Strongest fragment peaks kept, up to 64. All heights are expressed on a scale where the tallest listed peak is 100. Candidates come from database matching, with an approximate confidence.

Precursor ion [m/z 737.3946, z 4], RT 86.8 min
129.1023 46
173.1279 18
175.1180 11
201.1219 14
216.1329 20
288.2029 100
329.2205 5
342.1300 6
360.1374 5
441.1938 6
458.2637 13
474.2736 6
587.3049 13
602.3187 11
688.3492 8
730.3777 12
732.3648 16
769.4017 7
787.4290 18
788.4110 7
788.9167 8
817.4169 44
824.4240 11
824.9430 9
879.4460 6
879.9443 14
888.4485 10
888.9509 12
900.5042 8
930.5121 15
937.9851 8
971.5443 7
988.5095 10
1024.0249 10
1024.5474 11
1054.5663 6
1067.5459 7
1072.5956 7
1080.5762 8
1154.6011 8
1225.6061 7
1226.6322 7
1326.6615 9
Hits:
#1 LSKEETVLATVQALHTASHLSQQADLR (secure)
Modified residues: none; Formula: C126H212N38O43; Monoisotopic mass: 2945.5570 Da; Error: -2.6 ppm; Explained intensity: 85%; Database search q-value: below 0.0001; From protein: Dolichyl-diphosphooligosaccharide--protein glycosyltransferase subunit 2 (Rpn2, P25235); Species: Rattus norvegicus; Observed mass: 2945.549 Da; Stretches of unproven order: L1-S2, A24-D25
Matched peaks:
mz,ion
175.12,y1
288.20,y2
474.27,y4
602.32,y5
730.38,y6
817.42,y7
930.51,y8
1067.55,y9
1154.60,y10
1225.61,y11
1326.66,y12
732.36,y13^2
788.92,y14^2
824.42,y15^2
888.45,y16^2
937.99,y17^2
988.51,y18^2
1024.02,y19^2
1080.58,y20^2
201.12,b2
329.22,b3
458.26,b4
587.30,b5
688.35,b6
787.43,b7
900.50,b8
971.54,b9
1072.60,b10
879.45,y16-18^2
879.94,y16-17^2
769.40,b7-18
1054.57,b10-18
173.13,a2
216.13,int(SK)
342.13,int(EET-18)
360.14,int(EET)
888.95,y16^2 iso1

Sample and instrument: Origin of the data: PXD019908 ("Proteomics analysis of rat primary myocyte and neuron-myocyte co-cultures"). The analysed material came from Rattus norvegicus. The peptides come from proteins digested with trypsin. Run on Q Exactive.